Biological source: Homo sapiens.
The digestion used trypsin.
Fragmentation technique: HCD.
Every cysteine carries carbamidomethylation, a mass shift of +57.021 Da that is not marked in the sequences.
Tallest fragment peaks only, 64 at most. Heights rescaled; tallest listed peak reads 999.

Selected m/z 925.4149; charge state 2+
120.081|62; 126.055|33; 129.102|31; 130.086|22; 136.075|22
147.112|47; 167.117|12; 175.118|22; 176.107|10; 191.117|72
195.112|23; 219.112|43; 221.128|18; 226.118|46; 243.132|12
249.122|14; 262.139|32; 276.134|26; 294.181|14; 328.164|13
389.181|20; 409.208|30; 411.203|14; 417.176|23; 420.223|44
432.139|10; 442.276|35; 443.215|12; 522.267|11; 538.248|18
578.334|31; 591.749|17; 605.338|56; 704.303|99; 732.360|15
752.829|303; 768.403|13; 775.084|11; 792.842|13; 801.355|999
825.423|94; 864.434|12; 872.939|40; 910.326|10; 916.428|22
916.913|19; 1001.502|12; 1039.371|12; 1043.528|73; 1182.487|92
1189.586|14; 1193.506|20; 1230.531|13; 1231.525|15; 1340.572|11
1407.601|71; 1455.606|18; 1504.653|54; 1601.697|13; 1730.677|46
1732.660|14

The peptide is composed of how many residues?
Peptide length = 15 residues.

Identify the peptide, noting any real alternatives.
FTPPPQPQQCMEFDK
Probability correct: 99%
Could also be: none

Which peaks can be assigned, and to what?
* 147.11 = y1 +K
* 262.14 = y2 +D
* 409.21 = y3 +F
* 538.25 = y4 +E
* 1182.49 = y9
* 591.75 = y9++
* 1407.60 = y11 +PQ
* 704.30 = y11++
* 1504.65 = y12 +P
* 752.83 = y12++
* 1601.70 = y13 +P
* 801.36 = y13++
* 249.12 = b2 +FT
* 129.10 = y1-H2O
* 130.09 = y1-NH3
* 792.84 = y13-NH3++
* 328.16 = b3-H2O
* 522.27 = b5-H2O
* 221.13 = a2
* 167.12 = int PP-CO
* 195.11 = int PP
* 226.12 = int PQ
* 420.22 = int PPPQ
* 120.08 = imm. F

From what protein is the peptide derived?
Inactive tyrosine-protein kinase 7 (PTK7, Q13308), residues 504 to 518.

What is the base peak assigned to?
The peak at m/z 801.355 is the ion y13++, which here means the last 13 residues (PPPQPQQCMEFDK), charge 2+.

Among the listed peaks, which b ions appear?
b2.